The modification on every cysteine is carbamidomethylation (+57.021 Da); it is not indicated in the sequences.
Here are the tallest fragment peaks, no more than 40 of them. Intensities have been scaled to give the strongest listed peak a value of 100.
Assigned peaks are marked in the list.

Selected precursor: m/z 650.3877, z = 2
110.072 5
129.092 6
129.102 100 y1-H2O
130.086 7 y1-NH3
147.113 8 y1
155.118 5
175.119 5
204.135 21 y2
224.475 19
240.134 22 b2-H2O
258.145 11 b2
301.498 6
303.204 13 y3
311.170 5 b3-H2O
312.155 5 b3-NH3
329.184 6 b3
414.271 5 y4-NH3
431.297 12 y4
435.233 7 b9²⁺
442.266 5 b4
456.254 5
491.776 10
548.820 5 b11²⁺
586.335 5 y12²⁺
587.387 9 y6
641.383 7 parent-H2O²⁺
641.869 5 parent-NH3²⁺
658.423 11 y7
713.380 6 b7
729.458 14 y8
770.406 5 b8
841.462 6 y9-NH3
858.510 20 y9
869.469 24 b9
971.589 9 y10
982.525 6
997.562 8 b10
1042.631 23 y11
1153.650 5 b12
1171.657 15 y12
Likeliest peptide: KEALEAAGVKVGK (very high, 99%)
Calculated monoisotopic mass: 1298.7558 Da | Precursor mass error: +3.9 ppm | Precursor neutral mass: 1298.761 Da | Residues whose order the peaks leave open: none

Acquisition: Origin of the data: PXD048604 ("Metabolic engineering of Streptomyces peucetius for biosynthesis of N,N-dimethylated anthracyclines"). The analysed material came from Streptomyces peucetius subsp. caesius. Enzyme used for proteolysis: trypsin. The instrument was Q Exactive HF, and the fragmentation method was HCD.